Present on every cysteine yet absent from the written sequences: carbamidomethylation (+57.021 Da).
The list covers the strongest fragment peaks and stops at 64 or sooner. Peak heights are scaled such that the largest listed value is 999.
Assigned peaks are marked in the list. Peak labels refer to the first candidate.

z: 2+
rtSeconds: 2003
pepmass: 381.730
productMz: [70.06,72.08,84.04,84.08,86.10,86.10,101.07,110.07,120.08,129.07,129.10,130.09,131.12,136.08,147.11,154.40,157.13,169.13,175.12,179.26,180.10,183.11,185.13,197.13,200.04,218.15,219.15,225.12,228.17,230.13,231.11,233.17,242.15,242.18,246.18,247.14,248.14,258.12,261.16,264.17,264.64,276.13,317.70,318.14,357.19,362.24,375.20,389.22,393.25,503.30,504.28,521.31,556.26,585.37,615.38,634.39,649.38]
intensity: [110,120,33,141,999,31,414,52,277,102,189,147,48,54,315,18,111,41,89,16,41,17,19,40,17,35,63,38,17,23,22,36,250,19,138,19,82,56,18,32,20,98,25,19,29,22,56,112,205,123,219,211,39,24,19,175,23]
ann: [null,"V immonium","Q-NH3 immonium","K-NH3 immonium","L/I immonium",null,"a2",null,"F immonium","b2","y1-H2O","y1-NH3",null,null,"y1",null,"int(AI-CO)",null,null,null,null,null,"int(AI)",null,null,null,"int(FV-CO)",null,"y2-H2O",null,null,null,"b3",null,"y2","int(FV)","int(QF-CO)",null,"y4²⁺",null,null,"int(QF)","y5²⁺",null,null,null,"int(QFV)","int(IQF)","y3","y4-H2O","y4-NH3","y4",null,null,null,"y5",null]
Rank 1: GAIQFVK (confident)
Modified residues: none
Elemental formula: C36H59N9O9
Intensity explained: 82%
Bond coverage: 5 of 6
Protein: G-patch domain-containing protein (TGME49_233080, A0A125YSI1)
Location: 57-63
Stretches of unproven order: G1-A2

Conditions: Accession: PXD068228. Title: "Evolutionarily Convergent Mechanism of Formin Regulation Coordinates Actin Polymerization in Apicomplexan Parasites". The analysed material came from Toxoplasma gondii ME49. The study asks how formin 1 (FRM1) in Toxoplasma gondii is positioned at the parasite apex and regulated during the switch from intracellular replication to motility. Proteins bound to beads, likely co-purifying with FRM1, were identified by mass spectrometry; this revealed a complex with a protein methyltransferase. Sample details: strain: ME49; extract: in-gel tryptic digest. Protein digestion was performed with trypsin. The data come from Orbitrap Eclipse.